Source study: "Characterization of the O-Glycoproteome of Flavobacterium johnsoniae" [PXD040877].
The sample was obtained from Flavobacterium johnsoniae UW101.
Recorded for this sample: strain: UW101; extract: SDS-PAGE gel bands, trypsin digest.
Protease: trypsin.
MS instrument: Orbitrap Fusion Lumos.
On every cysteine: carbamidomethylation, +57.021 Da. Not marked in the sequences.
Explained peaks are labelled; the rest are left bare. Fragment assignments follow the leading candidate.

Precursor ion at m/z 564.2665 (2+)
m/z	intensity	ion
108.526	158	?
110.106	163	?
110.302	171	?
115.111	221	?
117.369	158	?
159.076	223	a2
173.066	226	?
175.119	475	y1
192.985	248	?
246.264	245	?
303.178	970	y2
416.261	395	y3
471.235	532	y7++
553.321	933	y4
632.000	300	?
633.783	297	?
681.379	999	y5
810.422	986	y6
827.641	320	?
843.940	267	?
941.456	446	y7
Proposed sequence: ADMEQHIQR (0.99)
Molecular formula: C45H74N16O16S; Calculated monoisotopic mass: 1126.5189 Da; Bonds covered: 7 of 8; Observed mass: 1126.518 Da